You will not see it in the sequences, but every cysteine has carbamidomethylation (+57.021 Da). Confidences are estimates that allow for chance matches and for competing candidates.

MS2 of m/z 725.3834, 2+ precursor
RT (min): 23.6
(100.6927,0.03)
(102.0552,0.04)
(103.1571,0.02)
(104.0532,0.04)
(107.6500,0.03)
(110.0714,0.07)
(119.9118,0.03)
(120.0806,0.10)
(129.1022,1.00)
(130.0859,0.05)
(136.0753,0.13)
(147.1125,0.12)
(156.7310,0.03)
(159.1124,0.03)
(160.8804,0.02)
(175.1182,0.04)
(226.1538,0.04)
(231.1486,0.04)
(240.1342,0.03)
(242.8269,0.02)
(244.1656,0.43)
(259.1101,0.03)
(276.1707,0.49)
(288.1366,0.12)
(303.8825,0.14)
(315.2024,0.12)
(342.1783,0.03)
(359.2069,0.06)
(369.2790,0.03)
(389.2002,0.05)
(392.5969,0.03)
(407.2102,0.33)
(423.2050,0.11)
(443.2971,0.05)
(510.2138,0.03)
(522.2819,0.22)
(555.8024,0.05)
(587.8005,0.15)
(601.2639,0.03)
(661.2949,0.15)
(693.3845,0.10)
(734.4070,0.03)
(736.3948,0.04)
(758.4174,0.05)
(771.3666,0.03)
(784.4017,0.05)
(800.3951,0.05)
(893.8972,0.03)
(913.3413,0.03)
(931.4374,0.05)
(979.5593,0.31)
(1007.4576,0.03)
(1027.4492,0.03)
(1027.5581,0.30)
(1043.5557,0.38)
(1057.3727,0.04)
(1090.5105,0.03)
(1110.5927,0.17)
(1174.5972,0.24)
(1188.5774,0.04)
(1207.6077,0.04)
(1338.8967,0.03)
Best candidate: FKMPEM[Oxidation]NIKAPK
Confidence: confident
Mods: oxidation on M6; Calculated monoisotopic mass: 1448.7520 Da; Error: +0.2 ppm; Explained intensity: 68%; Neutral mass: 1448.752 Da; Stretches of unproven order: F1-K2, P4-I8
Identified fragments: imm. E at 102.0552; imm. M at 104.0532; imm. F at 120.0806; y1-H2O at 129.1022; y1-NH3 at 130.0859; y1 at 147.1125; y2-H2O at 226.1538; y2 at 244.1656; b2 at 276.1707; y3 at 315.2024; b3-H2O at 389.2002; b3 at 407.2102; y4 at 443.2971; y9++ at 522.2819; y10-CH4SO++ at 555.8024; y10++ at 587.8005; internal PEM[Oxidation]NI at 601.2639; p-CH4SO++ at 693.3845; y9-CH4SO at 979.5593; y9 at 1043.5557; y10-CH4SO at 1110.5927; y10 at 1174.5972

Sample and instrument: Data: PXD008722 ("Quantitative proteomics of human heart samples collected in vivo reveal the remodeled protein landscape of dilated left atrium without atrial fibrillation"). Organism: Homo sapiens. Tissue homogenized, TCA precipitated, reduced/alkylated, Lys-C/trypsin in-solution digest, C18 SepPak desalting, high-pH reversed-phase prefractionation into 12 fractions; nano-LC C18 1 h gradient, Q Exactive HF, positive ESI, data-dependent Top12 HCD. The sample: material: right atrium biopsy; clinical group: mitral valve regurgitation; fraction: 6. The proteins underwent trypsin digestion. The method of fragmentation was HCD.